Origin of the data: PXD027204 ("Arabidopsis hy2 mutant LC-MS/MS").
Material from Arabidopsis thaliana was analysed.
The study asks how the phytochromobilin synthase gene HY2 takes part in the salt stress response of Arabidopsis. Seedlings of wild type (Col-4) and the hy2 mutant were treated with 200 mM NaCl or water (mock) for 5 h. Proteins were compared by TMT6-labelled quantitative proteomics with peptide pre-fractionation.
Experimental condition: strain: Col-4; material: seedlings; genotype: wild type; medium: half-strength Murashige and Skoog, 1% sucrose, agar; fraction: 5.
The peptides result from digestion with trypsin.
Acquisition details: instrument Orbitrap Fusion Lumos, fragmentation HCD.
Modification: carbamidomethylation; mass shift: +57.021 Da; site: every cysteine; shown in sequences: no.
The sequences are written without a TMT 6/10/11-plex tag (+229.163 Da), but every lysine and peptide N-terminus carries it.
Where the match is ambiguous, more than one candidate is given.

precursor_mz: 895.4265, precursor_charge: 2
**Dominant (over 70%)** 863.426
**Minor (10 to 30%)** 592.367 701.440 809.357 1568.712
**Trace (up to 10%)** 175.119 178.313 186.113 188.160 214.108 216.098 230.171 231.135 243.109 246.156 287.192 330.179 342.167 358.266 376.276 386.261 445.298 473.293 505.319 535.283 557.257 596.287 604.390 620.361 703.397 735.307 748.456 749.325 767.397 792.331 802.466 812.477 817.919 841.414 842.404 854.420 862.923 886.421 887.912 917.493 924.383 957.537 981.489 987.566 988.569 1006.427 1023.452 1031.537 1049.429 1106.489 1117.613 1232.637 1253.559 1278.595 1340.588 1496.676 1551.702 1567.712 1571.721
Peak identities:
175.12,y1
230.17,whole tag
246.16,y2
287.19,b1
330.18,y3-NH3
358.27,a2
386.26,b2
445.30,a3
473.29,b3
535.28,y5
592.37,a4
620.36,b4
703.40,b5-CH4SO
767.40,b5
792.33,y7-NH3
802.47,b6-CH4SO
809.36,y7
863.43,precursor-CH4SO++
886.42,precursor-H2O++
917.49,b7-CH4SO
924.38,y8
981.49,b7
1006.43,y9-NH3
1023.45,y9
1031.54,b8-CH4SO
1106.49,y10-CH4SO
1253.56,y11-CH4SO
1278.60,b10-CH4SO
1340.59,y12-CH4SO
Best match: GVSFM[+15.9949]VDNCSTTAR
Posterior probability: 99%
Precursor error: +2.6 ppm; From protein: Ketol-acid reductoisomerase, chloroplastic (At3g58610, Q05758); Order not shown by the fragments: N8-C9, S10-T12